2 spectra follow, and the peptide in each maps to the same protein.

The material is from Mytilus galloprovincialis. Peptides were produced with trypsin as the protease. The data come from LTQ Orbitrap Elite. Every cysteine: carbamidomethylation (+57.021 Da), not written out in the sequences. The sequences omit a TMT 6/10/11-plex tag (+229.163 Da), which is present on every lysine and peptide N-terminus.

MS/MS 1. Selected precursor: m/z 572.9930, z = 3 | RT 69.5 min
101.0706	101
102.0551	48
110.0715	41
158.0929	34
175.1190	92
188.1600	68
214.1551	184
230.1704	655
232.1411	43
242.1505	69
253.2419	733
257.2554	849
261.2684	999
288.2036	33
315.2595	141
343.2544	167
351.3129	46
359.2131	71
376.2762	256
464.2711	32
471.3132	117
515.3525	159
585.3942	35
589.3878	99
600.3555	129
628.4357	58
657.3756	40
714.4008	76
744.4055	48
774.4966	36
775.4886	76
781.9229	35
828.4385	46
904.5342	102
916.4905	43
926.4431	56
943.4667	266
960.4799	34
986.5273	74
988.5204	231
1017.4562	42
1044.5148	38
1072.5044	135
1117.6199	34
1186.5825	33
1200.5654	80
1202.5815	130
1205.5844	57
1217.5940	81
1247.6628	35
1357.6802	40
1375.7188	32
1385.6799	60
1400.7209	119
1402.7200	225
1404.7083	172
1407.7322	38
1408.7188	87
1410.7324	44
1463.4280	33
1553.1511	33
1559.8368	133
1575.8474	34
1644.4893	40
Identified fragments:
376.2762 y1
774.4966 y4
1117.6199 y7
343.2544 b1
471.3132 b2
600.3555 b3
714.4008 b4
828.4385 b5
943.4667 b6
1072.5044 b7
515.3525 y2-NH3
628.4357 y3-NH3
1357.6802 y9-NH3
926.4431 b6-NH3
315.2595 a1
1044.5148 a7
101.0706 Q immonium
102.0551 E immonium
230.1704 whole tag
Plausible peptides:
  IQENNDELRK	99%

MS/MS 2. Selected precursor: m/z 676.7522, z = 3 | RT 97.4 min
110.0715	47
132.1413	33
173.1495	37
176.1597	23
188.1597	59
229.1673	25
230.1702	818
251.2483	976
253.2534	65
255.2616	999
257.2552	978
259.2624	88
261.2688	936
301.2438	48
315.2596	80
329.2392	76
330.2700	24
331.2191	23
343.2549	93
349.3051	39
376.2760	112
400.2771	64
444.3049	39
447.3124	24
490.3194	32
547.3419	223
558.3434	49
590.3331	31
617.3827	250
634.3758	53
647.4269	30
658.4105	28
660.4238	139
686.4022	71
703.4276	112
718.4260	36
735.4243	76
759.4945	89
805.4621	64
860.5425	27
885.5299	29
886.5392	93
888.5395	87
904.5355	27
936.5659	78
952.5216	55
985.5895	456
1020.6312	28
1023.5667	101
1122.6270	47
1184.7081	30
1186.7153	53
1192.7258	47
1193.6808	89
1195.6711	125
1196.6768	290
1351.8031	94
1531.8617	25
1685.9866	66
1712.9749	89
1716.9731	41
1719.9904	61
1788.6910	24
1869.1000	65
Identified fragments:
376.2760 y1
490.3194 y2
547.3419 y3
660.4238 y4
759.4945 y5
888.5395 y6
985.5895 y7
1685.9866 y11
343.2549 b1
444.3049 b2
558.3434 b3
686.4022 b4
1351.8031 b8-NH3
315.2596 a1
658.4105 a4
230.1702 whole tag
Plausible peptides:
  ITNQKPEVLGNK	99%

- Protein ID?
  Tropomodulin (MGAL_10B039014, A0A8B6EPT1).

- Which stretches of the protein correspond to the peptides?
  ITNQKPEVLGNK (296-307), IQENNDELRK (342-351).

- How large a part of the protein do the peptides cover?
  22 of 357 residues (6%).